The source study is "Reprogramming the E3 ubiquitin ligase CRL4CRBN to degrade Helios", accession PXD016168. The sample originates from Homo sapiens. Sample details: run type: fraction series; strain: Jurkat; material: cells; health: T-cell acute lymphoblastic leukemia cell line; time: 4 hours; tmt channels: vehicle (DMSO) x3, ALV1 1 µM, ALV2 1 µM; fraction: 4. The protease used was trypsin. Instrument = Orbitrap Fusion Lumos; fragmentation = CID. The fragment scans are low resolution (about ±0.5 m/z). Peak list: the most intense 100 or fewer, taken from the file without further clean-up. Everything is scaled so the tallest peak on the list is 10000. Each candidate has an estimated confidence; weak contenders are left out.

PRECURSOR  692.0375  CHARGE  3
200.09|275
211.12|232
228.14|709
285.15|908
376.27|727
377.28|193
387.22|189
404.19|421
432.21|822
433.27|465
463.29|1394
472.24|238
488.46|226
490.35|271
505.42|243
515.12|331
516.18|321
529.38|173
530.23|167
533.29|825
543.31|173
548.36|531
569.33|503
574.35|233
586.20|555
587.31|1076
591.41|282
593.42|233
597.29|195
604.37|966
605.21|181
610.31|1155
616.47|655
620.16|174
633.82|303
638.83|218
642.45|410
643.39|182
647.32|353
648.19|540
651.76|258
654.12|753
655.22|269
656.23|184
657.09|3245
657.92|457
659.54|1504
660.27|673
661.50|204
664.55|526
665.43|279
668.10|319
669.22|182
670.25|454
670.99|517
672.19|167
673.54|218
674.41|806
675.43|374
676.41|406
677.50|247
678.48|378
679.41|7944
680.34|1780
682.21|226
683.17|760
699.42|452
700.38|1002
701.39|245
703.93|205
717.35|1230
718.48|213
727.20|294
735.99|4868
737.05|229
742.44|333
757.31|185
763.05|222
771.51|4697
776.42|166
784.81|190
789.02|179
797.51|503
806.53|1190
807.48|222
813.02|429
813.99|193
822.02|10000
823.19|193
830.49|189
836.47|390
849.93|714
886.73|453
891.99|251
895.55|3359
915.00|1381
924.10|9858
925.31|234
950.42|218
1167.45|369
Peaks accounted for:
ion	m/z
y1 +K[TMT6plex]	376.27
y2 +S	463.29
y3 +Q	591.41
y4 +S	678.48
y10 2+	679.41
y11 2+ +I	735.99
y12 2+ +A	771.51
y13 2+ +T	822.02
y14 2+ +F	895.55
y15 2+ +G	924.10
b2 +NL	228.14
b3 +G	285.15
b4 +F	432.21
b5 +T	533.29
b6 +A	604.37
b7 +I	717.35
b14 2+	742.44
b15 2+ +Q	806.53
b16 2+ +S	849.93
y15-H2O 2+	915.00
b2-NH3	211.12
b6-NH3	587.31
b7-NH3	700.38
a2	200.09
y1 13C	377.28
b6 13C	605.21
b7-NH3 13C	701.39
b7 13C	718.48
Proposed sequence: NLGFTAIPLHGQM[Oxidation]SQSK[TMT6plex]
P(correct): 0.99
Alternatives: none close
Modified residues: oxidation on M13 and a TMT 6/10/11-plex tag on K17; Measured neutral mass: 2073.091 Da